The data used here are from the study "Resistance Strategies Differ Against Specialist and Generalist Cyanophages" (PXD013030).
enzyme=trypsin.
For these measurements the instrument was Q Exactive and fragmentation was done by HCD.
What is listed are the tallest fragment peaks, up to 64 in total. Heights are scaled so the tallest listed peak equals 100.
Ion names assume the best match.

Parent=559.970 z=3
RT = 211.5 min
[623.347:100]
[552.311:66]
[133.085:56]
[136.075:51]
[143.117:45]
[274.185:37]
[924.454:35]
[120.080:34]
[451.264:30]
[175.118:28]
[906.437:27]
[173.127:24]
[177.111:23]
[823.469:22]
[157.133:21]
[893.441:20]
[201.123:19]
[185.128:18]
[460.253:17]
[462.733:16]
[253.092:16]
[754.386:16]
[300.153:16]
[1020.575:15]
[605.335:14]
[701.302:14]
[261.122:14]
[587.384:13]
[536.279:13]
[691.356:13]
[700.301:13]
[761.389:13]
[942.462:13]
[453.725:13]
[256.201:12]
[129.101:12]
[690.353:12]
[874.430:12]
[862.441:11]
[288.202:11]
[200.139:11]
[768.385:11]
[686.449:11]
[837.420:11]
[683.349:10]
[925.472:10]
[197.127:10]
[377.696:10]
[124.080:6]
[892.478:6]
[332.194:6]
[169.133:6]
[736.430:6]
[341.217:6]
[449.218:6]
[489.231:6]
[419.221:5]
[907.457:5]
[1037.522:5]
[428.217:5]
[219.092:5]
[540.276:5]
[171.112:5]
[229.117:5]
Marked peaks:
ion	m/z
y5	623.35
y4	552.31
imm(Y)	136.08
a1	143.12
b8-H2O	924.45
imm(F)	120.08
y3	451.26
y1	175.12
int SI-CO	173.13
y7	823.47
int IA-CO	157.13
int SI	201.12
int IA	185.13
b8-H2O^2	462.73
int DH	253.09
b6	754.39
y5-H2O	605.34
b4	536.28
b8	942.46
a2	256.20
y2	288.20
b7-H2O	837.42
b5	683.35
b6^2	377.70
y6	736.43
b7^2	428.22
b1	171.11
int LD	229.12
Interpretation: (cam)-LLDHFATSIATYLR, 0.65; else LLDH(cam)FATSIATYLR, 0.20
The doubt is over which residue is modified.
Measured neutral mass: 1676.888 Da